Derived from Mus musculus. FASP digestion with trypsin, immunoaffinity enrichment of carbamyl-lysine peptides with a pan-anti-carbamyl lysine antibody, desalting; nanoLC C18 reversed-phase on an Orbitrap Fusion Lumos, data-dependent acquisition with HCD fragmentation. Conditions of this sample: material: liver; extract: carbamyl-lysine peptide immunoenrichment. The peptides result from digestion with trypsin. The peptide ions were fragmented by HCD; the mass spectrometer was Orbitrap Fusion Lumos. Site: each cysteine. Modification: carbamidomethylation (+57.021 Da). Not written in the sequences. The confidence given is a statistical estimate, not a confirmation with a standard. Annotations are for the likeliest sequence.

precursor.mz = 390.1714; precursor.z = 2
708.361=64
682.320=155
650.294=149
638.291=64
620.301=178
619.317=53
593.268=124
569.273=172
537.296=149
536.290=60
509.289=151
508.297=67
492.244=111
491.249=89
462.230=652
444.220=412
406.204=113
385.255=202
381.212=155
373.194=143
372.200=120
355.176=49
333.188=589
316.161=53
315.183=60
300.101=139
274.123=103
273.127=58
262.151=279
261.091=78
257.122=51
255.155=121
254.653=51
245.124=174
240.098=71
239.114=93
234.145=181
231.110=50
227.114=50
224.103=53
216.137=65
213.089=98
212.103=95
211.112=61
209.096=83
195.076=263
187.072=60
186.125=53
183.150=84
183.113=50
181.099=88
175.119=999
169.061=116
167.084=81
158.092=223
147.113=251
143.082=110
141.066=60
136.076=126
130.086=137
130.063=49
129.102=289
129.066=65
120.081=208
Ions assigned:
y1+: 175.12
y2+: 262.15
y3+: 333.19
y4+: 462.23
y5+: 593.27
y6+: 650.29
b2+: 187.07
y1-NH3+: 158.09
y2-NH3+: 245.12
y3-NH3+: 316.16
y4-H2O+: 444.22
b2-H2O+: 169.06
b3-H2O+: 300.10
int(ME): 261.09
Likeliest peptide: EGMEASR (confidence 99%)
Precursor mass error: +0.4 ppm
Matched intensity: 43%
Cleavages seen: 6 of 6
Source protein: DDB1- and CUL4-associated factor 11 (Dcaf11, Q91VU6)
Position in protein: 391-397
Taxon: Mus musculus
Measured neutral mass: 778.328 Da
Stretches of unproven order: none